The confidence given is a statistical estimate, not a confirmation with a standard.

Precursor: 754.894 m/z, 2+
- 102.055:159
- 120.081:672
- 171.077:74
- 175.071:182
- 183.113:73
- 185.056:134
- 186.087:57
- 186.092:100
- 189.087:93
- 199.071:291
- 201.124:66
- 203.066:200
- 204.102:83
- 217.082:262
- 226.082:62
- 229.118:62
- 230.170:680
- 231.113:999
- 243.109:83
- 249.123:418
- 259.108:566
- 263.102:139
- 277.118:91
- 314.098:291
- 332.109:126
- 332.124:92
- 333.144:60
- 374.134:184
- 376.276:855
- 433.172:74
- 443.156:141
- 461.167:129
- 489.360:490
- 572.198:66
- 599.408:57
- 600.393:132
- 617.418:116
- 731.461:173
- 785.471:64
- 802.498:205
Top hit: EFDSEVANQLK(+229.16)
Certainty: 0.99
PTMs: a TMT 6/10/11-plex tag on K11
Formula: C63[13C]4H106N15[15N]O23
Share of listed intensity explained: 79%
Bonds covered: 6 of 10
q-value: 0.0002
Protein: DNA polymerase alpha catalytic subunit (PolA1, P26019)
Protein positions: 432-442
Taxon: Drosophila melanogaster
Measured neutral mass: 1507.773 Da
Order taken from the database: E1-F2, D3-V6
Ion assignments: 376.276 = y1 +K(+229.16), 489.360 = y2 +L, 617.418 = y3 +Q, 731.461 = y4 +N, 802.498 = y5 +A, 277.118 = b2 +EF, 599.408 = y3-H2O, 600.393 = y3-NH3, 785.471 = y5-NH3, 259.108 = b2-H2O, 374.134 = b3-H2O, 461.167 = b4-H2O, 102.055 = a1, 249.123 = a2, 175.071 = DS-CO internal, 185.056 = DS-H2O internal, 186.087 = AN internal, 189.087 = SE-CO internal, 199.071 = SE-H2O internal, 201.124 = EV-CO internal, 203.066 = DS internal, 217.082 = SE internal, 229.118 = EV internal, 243.109 = NQ internal, 263.102 = FD internal, 314.098 = DSE-H2O internal, 332.109 = DSE internal, 120.081 = imm(F), 230.170 = cleaved tag

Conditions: The biological source of the sample is Drosophila melanogaster. Experimental condition: material: whole embryos; time: 3-5 h after egg laying (post-MZT); extract: iPOND streptavidin pull-down of EdU-labelled nascent chromatin; multiplexed conditions: EdU pulse and thymidine chase replicates. Enzyme used for proteolysis: trypsin. The fragments were produced by HCD.